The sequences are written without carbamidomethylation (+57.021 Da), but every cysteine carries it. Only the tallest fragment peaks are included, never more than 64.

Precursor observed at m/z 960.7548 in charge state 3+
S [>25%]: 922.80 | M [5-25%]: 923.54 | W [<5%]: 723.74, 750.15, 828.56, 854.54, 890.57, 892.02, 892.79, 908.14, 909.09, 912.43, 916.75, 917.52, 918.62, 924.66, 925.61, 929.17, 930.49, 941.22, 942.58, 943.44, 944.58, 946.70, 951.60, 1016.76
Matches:
1. DPCCCRPVTCQ(deam)TTVCRPVTCVPR (0.40)
2. DPCCCRPVTCQTTVCR(cit)PVTCVPR (0.05)
3. something unlisted (0.55)
The doubt is over which residue is modified.
Observed mass: 2879.243 Da
Peaks accounted for under the best match: 922.80 [y22+++], 1016.76 [y17++]

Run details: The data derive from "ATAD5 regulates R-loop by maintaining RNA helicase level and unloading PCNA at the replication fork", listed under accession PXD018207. The sample derives from Homo sapiens. Conditions of this sample: strain: HEK293T; material: nuclear extract; extract: Strep-Tactin pull-down. The digesting enzyme was trypsin. Spectra from Orbitrap Fusion Lumos, fragmentation method CID. Expect fragment mass errors of up to 0.5 m/z.